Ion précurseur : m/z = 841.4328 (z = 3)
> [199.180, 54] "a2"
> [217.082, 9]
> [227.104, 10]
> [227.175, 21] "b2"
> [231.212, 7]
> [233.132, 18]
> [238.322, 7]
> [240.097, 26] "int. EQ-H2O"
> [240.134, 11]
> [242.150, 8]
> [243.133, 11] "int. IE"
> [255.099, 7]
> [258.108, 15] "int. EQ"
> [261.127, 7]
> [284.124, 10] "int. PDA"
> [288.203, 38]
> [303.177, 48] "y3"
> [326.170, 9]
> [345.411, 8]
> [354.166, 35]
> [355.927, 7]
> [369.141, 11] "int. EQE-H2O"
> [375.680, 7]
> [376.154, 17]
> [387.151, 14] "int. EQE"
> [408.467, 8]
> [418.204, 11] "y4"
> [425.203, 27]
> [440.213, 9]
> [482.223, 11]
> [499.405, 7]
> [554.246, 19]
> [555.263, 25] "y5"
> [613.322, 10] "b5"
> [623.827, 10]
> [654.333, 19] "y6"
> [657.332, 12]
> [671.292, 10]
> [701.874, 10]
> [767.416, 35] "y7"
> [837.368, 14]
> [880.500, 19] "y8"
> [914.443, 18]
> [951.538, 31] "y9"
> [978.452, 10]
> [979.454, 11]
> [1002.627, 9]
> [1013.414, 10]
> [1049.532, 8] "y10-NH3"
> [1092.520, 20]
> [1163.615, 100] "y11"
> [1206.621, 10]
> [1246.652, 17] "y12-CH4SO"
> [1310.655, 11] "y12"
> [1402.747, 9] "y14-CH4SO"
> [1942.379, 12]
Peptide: LIEQEIENSGVM[Oxidation]PDAILVHDGAR
Confidence: good
Modified residues: oxidation on M12; Protein's organism: Chlorobaculum tepidum; Observed mass: 2521.277 Da; Order not fixed by the main ion series: E3-E5, I6-V11, P13-D14, G21-R23

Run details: Material from Chlorobaculum tepidum TLS was analysed. Experimental condition: material: whole cell lysate; time: 40 hours post incubation. enzyme=trypsin. Fragmentation = HCD.